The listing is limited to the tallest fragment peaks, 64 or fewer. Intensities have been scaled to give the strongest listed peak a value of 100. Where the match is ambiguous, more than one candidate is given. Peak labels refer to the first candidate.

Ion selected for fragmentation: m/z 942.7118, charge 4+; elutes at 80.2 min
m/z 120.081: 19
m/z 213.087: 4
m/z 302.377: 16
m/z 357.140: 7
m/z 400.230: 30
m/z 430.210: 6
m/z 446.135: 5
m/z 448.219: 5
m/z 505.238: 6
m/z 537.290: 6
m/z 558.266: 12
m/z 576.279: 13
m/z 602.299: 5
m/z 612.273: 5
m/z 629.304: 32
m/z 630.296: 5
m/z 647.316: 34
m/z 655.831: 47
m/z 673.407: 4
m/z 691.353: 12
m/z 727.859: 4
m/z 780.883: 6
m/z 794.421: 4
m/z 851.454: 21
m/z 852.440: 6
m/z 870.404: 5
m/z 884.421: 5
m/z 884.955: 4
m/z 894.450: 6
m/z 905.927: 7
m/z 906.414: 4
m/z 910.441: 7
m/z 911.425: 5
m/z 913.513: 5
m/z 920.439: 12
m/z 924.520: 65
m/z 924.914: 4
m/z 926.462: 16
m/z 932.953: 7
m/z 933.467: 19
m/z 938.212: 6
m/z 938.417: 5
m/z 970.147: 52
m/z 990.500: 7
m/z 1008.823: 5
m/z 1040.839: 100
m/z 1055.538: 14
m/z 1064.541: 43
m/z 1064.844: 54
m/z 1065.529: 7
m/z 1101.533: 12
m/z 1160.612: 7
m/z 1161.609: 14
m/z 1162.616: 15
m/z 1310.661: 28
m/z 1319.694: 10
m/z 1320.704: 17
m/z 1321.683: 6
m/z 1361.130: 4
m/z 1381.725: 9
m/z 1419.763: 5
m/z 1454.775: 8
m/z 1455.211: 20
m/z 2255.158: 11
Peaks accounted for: 400.230 (y4), 537.290 (y5 +H), 794.421 (y8 +GSL), 851.454 (y9 +G), 1055.538 (y11 +GF), 1310.661 (y14 +PSA), 655.831 (y14²⁺), 691.353 (y15²⁺ +A), 926.462 (y19²⁺), 990.500 (y20²⁺ +K), 970.147 (y29³⁺), 1040.839 (y31³⁺ +PD), 448.219 (b5), 576.279 (b6 +Q), 647.316 (b7 +A), 430.210 (b5-H2O), 558.266 (b6-H2O), 629.304 (b7-H2O), 938.212 (precursor-NH3⁴⁺), 213.087 (PD internal), 357.140 (DPGS internal), 120.081 (imm F)
Top hit: AAFGTQAPDPGSTESLQEKPMEIAPSAGFGGSLHPGAR via the M+1 peak (85%)
Modified residues: none | Elemental formula: C163H252N46O55S | Bond coverage: 13 of 37 | Protein match: Serine/threonine-protein kinase ULK1 (ULK1, O75385) | Protein positions: 705-742 | Measured neutral mass: 3766.818 Da (M+1 peak)

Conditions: The sample was taken from Homo sapiens. The peptides come from proteins digested with trypsin. The spectra were recorded with HCD fragmentation.